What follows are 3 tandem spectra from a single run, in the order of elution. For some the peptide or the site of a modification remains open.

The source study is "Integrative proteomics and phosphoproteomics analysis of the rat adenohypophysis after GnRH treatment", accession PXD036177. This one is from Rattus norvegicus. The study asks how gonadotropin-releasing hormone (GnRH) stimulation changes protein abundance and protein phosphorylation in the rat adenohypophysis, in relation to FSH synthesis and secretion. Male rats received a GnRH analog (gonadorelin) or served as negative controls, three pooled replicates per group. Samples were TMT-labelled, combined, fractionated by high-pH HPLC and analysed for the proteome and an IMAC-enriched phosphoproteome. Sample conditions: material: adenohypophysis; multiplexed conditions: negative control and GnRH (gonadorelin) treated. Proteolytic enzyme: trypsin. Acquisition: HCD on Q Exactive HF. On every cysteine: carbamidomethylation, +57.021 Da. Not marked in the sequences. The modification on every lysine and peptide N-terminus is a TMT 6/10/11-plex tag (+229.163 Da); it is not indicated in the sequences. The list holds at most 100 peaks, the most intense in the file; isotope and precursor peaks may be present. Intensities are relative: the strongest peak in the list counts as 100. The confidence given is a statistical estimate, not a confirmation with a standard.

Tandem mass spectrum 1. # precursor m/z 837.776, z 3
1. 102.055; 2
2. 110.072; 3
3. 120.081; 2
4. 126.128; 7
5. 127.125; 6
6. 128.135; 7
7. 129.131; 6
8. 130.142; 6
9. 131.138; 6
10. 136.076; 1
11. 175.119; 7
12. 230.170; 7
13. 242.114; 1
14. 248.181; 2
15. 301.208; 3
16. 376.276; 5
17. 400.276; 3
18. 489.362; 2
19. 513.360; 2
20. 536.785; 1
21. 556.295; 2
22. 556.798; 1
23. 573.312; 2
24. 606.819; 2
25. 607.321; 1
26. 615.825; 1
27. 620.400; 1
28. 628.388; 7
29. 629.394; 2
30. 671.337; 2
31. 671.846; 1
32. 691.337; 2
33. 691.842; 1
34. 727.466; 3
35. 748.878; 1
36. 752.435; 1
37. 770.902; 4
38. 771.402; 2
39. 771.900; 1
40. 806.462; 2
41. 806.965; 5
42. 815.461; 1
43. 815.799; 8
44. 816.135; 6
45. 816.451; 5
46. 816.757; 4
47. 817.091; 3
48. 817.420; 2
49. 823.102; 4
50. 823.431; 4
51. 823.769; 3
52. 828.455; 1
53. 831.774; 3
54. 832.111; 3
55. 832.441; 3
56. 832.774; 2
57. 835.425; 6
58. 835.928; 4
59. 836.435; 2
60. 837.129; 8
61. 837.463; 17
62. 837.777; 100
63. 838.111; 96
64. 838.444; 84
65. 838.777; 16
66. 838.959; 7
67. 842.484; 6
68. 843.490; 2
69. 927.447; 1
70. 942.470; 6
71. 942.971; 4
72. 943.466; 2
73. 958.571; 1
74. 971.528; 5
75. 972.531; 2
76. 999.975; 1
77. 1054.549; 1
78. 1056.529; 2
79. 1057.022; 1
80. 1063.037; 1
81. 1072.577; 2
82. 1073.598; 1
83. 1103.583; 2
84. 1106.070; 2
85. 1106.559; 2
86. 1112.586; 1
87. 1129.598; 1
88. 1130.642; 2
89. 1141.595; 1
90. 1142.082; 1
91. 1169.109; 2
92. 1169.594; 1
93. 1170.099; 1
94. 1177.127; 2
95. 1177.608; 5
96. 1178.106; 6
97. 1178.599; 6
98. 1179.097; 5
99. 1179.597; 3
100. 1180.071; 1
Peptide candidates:
1. AVLDVDETGTEATAATGVATVIR and a sodium ion in place of a proton (+21.982 Da), position not fixed by the fragments	fairly high, 90%
Annotated peaks:
175.119,y1
958.571,y10
770.902,y16 2+
835.425,y17 2+
942.470,y19 2+
999.975,y20 2+
1056.529,y21 2+
1106.070,y22 2+
301.208,b1
400.276,b2
513.360,b3
628.388,b4
842.484,b6
971.528,b7
1072.577,b8
1129.598,b9
831.774,precursor-H2O 3+
837.777,precursor 3+
102.055,E immonium
230.170,tag ion
126.128,reporter ion
127.125,reporter ion
128.135,reporter ion
129.131,reporter ion
130.142,reporter ion
131.138,reporter ion
629.394,b4 isotope
771.402,y16 2+ isotope
771.900,y16 2+ 2nd isotope
832.111,precursor-H2O 3+ isotope
832.441,precursor-H2O 3+ 2nd isotope
832.774,precursor-H2O 3+ 3rd isotope
835.928,y17 2+ isotope
836.435,y17 2+ 2nd isotope
838.111,precursor 3+ isotope
838.444,precursor 3+ 2nd isotope
838.777,precursor 3+ 3rd isotope
843.490,b6 isotope
942.971,y19 2+ isotope
943.466,y19 2+ 2nd isotope
972.531,b7 isotope
1057.022,y21 2+ isotope

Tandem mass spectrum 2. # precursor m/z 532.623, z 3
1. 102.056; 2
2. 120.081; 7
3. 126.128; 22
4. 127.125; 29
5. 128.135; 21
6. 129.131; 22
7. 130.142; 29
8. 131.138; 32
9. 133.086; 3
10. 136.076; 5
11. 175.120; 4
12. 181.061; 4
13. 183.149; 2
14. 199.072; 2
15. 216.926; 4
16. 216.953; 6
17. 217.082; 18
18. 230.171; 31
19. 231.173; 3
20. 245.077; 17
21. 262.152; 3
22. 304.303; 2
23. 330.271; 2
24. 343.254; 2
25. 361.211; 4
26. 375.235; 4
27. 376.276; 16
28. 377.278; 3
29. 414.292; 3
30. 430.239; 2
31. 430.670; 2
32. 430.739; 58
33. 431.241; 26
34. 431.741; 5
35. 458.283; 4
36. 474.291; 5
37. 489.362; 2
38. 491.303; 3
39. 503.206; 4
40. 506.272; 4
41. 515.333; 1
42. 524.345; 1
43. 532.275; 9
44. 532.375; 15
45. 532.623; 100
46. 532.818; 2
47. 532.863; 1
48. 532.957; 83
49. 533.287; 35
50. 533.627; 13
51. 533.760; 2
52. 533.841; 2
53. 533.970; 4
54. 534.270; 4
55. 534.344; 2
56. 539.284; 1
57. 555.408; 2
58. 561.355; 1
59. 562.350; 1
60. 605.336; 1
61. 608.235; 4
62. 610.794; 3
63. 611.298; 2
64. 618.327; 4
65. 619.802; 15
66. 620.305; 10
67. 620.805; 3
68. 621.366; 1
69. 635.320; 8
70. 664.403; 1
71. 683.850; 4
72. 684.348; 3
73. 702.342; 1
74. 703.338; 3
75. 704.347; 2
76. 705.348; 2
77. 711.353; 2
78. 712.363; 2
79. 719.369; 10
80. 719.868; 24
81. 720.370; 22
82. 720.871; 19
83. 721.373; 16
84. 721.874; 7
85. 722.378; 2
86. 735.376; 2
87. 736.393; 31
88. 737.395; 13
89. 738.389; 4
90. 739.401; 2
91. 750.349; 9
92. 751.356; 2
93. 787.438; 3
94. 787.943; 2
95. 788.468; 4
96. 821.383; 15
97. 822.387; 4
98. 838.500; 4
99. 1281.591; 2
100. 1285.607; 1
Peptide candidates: unidentified

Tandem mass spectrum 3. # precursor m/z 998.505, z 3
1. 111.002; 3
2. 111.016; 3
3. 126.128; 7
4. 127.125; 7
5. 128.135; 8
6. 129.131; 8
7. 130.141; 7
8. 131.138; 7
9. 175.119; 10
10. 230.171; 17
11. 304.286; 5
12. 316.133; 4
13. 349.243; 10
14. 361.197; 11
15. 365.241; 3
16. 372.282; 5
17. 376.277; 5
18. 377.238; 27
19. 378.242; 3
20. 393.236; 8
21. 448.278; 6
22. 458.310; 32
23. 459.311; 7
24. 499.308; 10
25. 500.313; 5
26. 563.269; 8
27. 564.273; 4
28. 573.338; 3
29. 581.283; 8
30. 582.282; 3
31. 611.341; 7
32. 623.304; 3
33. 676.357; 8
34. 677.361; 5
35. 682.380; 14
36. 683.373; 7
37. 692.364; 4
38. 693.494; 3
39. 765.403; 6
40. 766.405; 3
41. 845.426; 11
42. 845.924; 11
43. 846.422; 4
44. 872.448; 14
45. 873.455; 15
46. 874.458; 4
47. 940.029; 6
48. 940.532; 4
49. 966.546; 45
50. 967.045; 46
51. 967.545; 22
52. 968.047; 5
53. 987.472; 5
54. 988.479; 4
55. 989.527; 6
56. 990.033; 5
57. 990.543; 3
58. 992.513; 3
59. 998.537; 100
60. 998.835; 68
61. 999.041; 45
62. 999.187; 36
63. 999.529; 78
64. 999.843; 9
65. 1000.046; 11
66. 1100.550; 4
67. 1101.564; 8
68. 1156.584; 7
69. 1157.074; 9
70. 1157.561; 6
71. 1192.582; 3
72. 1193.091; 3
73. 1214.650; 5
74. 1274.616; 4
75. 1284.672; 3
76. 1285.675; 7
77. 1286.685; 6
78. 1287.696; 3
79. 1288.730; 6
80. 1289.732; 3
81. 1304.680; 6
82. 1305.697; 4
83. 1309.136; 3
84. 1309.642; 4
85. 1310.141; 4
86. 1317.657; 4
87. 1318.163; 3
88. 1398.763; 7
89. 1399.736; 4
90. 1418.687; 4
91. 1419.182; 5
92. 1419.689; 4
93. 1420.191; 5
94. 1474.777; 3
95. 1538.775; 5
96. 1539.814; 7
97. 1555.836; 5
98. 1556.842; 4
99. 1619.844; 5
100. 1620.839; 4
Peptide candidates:
1. FAYAPPALEDAPSVASGPPPFGLEWR + a sodium ion in place of a proton (+21.982 Da) (site open)	low, 40%
2. none of these	low, 60%
Annotated peaks:
175.119,y1
361.197,y2
1156.584,y22 2+
1309.136,y25 2+
377.238,b1
448.278,b2
611.341,b3
682.380,b4
349.243,a1
992.513,precursor-H2O 3+
230.171,tag ion
126.128,reporter ion
127.125,reporter ion
128.135,reporter ion
129.131,reporter ion
130.141,reporter ion
131.138,reporter ion
378.242,b1 isotope
1309.642,y25 2+ isotope
1310.141,y25 2+ 2nd isotope